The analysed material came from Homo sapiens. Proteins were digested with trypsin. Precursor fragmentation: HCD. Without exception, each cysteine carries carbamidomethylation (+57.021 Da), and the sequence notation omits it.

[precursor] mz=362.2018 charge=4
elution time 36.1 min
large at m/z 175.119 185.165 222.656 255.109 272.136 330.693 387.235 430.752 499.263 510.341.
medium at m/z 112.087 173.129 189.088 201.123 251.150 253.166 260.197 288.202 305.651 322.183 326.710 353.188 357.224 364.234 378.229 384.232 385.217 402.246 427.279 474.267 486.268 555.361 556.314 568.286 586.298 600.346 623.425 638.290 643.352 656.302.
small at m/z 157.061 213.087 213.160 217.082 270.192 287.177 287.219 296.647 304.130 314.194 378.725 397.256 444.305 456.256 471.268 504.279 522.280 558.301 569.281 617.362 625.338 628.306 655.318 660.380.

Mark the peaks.
y1 175.119
y3 444.305
y3++ 222.656
y4++ 287.177
y5 660.380
y5++ 330.693
y6++ 387.235
y7++ 430.752
y8++ 474.267
b2 272.136
b3 385.217
b4 499.263
b5 586.298
y2-NH3 314.194
y3-NH3 427.279
y5-NH3 643.352
y5-NH3++ 322.183
y6-H2O++ 378.229
y6-NH3++ 378.725
y9-H2O++ 522.280
b2-NH3 255.109
b5-H2O 568.286
b6-H2O 655.318
b6-NH3 656.302
a3 357.224
a4 471.268
a5 558.301
int(SL-CO) 173.129
int(SE-CO) 189.088
int(SL) 201.123
int(SE) 217.082
int(RI) 270.192
int(SELR) 486.268
R-NH3 immonium 112.087

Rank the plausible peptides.
DRINSSLSELRR 99%

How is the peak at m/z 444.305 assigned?
You are looking at y3 at m/z 444.305, which corresponds to the last 3 residues (LRR), charge 1+.